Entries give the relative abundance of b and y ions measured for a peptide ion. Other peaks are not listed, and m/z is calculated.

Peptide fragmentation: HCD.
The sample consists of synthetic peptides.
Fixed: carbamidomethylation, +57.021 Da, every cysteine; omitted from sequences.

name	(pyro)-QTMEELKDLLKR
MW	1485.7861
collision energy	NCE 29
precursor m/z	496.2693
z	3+
175.119 / 12 y1,
208.653 / 4 y3++,
213.087 / 9 b2,
265.195 / 38 y4++,
303.214 / 19 y2,
322.708 / 6 y5++,
344.127 / 16 b3,
386.756 / 26 y6++,
416.298 / 28 y3,
443.298 / 44 y7++,
473.170 / 9 b4,
507.819 / 58 y8++,
529.382 / 10 y4,
572.340 / 100 y9++,
602.213 / 4 b5,
637.860 / 50 y10++,
644.409 / 26 y5,
688.384 / 2 y11++,
715.297 / 1 b6,
772.504 / 7 y6,
885.588 / 3 y7,
958.419 / 20 b8,
1071.503 / 4 b9
//

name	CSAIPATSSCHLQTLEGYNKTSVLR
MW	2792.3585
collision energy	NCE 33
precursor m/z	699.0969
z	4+
175.119 / 23 y1,
248.070 / 31 b2,
319.107 / 100 b3,
432.191 / 13 b4,
474.303 / 10 y4,
519.291 / 13 y9++,
575.351 / 30 y5,
698.353 / 7 y18+++,
703.446 / 8 y6,
754.907 / 7 y13++,
788.065 / 36 y21+++,
811.449 / 7 y14++,
817.489 / 13 y7,
959.994 / 7 y16++,
1037.574 / 16 y9,
1047.026 / 13 y18++,
1097.550 / 20 y19++,
1133.068 / 20 y20++,
1166.616 / 20 y10,
1181.595 / 10 y21++,
1279.700 / 8 y11,
1380.748 / 7 y12,
1508.807 / 8 y13
//

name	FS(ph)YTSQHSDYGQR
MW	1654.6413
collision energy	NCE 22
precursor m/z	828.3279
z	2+
175.119 / 14 y1,
360.199 / 14 y3,
523.262 / 72 y4,
589.763 / 8 y10++,
638.289 / 10 y5,
671.295 / 100 y11++,
725.321 / 45 y6,
754.794 / 8 y12++,
862.380 / 48 y7,
931.335 / 12 b7,
990.439 / 15 y8,
1077.471 / 21 y9,
1133.394 / 20 b9,
1178.518 / 15 y10
//